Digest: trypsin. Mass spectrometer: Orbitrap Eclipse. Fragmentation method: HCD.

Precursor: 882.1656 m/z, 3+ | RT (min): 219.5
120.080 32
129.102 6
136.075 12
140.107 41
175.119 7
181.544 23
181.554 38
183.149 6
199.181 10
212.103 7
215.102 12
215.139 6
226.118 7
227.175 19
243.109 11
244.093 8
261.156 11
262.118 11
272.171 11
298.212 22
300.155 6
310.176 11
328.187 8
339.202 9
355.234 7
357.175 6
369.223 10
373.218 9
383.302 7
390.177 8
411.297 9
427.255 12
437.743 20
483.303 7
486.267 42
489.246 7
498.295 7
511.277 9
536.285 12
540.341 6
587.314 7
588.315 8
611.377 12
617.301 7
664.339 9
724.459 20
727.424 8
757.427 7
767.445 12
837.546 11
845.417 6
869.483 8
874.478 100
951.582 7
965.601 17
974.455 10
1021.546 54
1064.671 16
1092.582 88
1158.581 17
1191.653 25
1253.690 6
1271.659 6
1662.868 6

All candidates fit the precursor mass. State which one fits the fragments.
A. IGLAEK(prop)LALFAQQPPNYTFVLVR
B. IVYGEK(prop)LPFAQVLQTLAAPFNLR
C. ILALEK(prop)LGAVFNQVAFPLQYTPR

Candidate C, ILALEK(prop)LGAVFNQVAFPLQYTPR. The b and y ion matches total 5 for A, 1 for B and 21 for C.

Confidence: 0.90
Marked peaks: 874.478 = y7, 1092.582 = y9, 1021.546 = y8, 486.267 = int. FPLQ, 120.080 = immonium F, 1191.653 = y10, 298.212 = b3, 437.743 = y7++, 724.459 = b6, 227.175 = b2, 965.601 = b9, 1064.671 = b10, 536.285 = y4, 427.255 = int. LEK(prop), 136.075 = immonium Y, 837.546 = b7, 243.109 = int. NQ, 262.118 = int. FN, 272.171 = y2, 199.181 = a2, 411.297 = b4, 511.277 = y8++, 339.202 = int. PLQ, 373.218 = y3, 664.339 = y5, 390.177 = int. FNQ, 727.424 = b13++, 175.119 = y1, 355.234 = int. K(prop)LG, 489.246 = int. VFNQ, 498.295 = int. ALEK(prop), 383.302 = a4, 483.303 = b9++, 540.341 = b5, 1662.868 = y14-NH3